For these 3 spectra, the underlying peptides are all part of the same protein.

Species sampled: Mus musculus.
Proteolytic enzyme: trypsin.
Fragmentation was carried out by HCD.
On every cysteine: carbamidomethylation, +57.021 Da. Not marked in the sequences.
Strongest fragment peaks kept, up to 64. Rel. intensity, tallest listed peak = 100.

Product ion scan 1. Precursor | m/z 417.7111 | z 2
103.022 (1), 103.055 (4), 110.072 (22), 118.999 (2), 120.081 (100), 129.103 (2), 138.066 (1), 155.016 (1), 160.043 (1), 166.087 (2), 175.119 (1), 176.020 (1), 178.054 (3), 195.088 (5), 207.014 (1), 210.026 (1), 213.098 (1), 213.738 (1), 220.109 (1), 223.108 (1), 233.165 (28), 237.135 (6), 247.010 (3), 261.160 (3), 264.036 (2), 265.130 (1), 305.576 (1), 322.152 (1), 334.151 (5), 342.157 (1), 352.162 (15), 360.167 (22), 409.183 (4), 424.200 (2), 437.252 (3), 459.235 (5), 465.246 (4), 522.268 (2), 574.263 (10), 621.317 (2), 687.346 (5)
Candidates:
* FLDVHGF - high
Matched peaks:
mz,ion
110.07,immonium H
120.08,immonium F
166.09,y1
195.09,internal HG
223.11,y2
233.17,a2
237.14,internal VH
261.16,b2
342.16,y3-H2O
352.16,internal DVH
360.17,y3
409.18,internal DVHG
459.24,y4
465.25,internal LDVH
574.26,y5
687.35,y6

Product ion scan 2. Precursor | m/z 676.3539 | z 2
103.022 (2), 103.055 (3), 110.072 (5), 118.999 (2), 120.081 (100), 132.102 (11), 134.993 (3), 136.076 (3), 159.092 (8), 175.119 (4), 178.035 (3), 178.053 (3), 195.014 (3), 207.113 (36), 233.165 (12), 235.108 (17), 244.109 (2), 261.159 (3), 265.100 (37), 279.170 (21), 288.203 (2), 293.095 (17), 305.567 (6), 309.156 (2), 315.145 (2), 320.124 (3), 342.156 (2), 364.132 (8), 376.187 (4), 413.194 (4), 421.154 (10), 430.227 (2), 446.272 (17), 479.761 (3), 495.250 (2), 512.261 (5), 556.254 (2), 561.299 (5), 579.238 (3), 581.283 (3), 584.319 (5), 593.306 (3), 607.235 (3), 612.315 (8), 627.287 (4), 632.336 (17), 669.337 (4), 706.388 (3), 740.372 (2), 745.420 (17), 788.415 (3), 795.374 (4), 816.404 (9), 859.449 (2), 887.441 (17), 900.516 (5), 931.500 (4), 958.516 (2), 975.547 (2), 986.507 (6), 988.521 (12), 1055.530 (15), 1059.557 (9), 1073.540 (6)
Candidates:
* FLDVHGFAVSFL - high
Matched peaks:
mz,ion
110.07,immonium H
120.08,immonium F
132.10,y1
207.11,internal SF-CO
233.17,a2
235.11,internal SF
261.16,b2
279.17,y2
342.16,internal HGF
376.19,b3
413.19,internal HGFA
430.23,y8-H2O++
479.76,y9-H2O++
584.32,a5
612.32,b5
669.34,b6
816.40,b7
859.45,y8-H2O
887.44,b8
958.52,y9-H2O
986.51,b9
1055.53,b10-H2O
1073.54,b10

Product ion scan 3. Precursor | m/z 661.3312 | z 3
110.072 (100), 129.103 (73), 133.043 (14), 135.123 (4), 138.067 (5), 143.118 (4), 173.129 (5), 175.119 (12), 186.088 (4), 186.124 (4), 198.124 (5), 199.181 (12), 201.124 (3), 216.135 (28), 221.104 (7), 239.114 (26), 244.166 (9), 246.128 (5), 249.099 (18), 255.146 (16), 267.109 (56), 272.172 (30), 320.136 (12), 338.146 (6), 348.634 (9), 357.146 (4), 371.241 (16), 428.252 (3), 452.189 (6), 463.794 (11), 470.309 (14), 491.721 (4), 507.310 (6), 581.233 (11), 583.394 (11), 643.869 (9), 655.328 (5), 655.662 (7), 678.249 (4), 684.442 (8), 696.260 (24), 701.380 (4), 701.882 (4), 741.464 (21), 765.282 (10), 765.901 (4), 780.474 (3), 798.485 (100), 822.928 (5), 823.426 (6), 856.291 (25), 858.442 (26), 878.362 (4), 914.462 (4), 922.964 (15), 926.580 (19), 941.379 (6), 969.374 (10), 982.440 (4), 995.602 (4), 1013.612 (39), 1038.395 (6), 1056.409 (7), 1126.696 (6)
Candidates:
* HEANEDCISKGGTLVVPR - high
Matched peaks:
mz,ion
110.07,immonium H
133.04,immonium C(cam)
173.13,internal IS-CO
175.12,y1
186.09,internal AN
186.12,y3++
198.12,internal SK-H2O
201.12,internal IS
216.14,internal SK
239.11,a2
249.10,b2-H2O
255.15,y2-NH3
267.11,b2
272.17,y2
320.14,b3-H2O
338.15,b3
348.63,b6++
371.24,y3
452.19,b4
463.79,y9++
470.31,y4
507.31,y10++
581.23,b5
583.39,y5
643.87,y12++
655.33,prec-H2O+++
655.66,prec-NH3+++
678.25,b6-H2O
684.44,y6
696.26,b6
701.38,y13++
701.88,y13++ iso1
741.46,y7
765.90,y14++
780.47,y8-H2O
798.49,y8
822.93,y15++
823.43,y15++ iso1
856.29,b7
858.44,y16++
922.96,y17++
926.58,y9
941.38,a8
969.37,b8
995.60,y10-H2O
1013.61,y10
1038.40,b9-H2O
1056.41,b9
1126.70,y11

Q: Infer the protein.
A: C-type lectin domain family 3 member A (Clec3a, Q9EPW4).

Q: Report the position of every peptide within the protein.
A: HEANEDCISKGGTLVVPR (89-106), FLDVHGF (141-147), FLDVHGFAVSFL (141-152).

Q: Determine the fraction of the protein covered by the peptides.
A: The covered part amounts to 30 of 196 residues (15%).